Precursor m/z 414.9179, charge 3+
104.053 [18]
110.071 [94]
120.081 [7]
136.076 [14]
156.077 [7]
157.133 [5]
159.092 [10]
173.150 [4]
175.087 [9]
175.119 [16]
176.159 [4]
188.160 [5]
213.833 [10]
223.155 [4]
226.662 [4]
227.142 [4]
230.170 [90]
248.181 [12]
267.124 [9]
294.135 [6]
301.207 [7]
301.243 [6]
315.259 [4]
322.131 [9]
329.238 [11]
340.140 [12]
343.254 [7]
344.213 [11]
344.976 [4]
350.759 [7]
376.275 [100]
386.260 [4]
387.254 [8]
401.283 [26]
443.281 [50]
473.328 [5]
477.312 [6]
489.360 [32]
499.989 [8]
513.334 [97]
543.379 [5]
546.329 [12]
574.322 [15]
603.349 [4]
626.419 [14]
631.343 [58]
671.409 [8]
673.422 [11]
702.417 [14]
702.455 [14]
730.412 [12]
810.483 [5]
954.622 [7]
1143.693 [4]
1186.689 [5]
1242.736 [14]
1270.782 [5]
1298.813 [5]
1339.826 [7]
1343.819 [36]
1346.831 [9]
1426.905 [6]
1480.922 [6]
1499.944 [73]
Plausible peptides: {"(+229.16)-VNMGVHK(+229.16)": "98%"}
Elemental formula: C49[13C]8H97N13[15N]2O13S | Protein match: Protein FAM91A1 (FAM91A1, Q658Y4) | Taxon: Homo sapiens | Measured neutral mass: 1241.732 Da
Peaks accounted for:
104.053 [18] (M immonium)
110.071 [94] (H immonium)
120.081 [7] (none)
136.076 [14] (none)
156.077 [7] (none)
157.133 [5] (none)
159.092 [10] (none)
173.150 [4] (none)
175.087 [9] (none)
175.119 [16] (none)
176.159 [4] (none)
188.160 [5] (none)
213.833 [10] (none)
223.155 [4] (none)
226.662 [4] (none)
227.142 [4] (none)
230.170 [90] (whole tag)
248.181 [12] (none)
267.124 [9] (none)
294.135 [6] (none)
301.207 [7] (none)
301.243 [6] (a1)
315.259 [4] (none)
322.131 [9] (none)
329.238 [11] (b1)
340.140 [12] (none)
343.254 [7] (none)
344.213 [11] (none)
344.976 [4] (none)
350.759 [7] (none)
376.275 [100] (y1)
386.260 [4] (none)
387.254 [8] (none)
401.283 [26] (none)
443.281 [50] (b2)
473.328 [5] (none)
477.312 [6] (none)
489.360 [32] (none)
499.989 [8] (none)
513.334 [97] (y2)
543.379 [5] (none)
546.329 [12] (a3)
574.322 [15] (b3)
603.349 [4] (a4)
626.419 [14] (none)
631.343 [58] (b4)
671.409 [8] (none)
673.422 [11] (none)
702.417 [14] (a5)
702.455 [14] (none)
730.412 [12] (b5)
810.483 [5] (none)
954.622 [7] (none)
1143.693 [4] (none)
1186.689 [5] (none)
1242.736 [14] (parent)
1270.782 [5] (none)
1298.813 [5] (none)
1339.826 [7] (none)
1343.819 [36] (none)
1346.831 [9] (none)
1426.905 [6] (none)
1480.922 [6] (none)
1499.944 [73] (none)

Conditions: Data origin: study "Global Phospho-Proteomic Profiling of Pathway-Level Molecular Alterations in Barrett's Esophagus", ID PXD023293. Origin (species): Homo sapiens. Sample details: material: esophageal biopsy; multiplexed: Barrett's esophagus, paired adjacent normal and non-Barrett's control biopsies. Digestion of the proteins employed trypsin. Recorded on Q Exactive HF-X. Charge deconvolution was applied to those fragments whose charge was readable.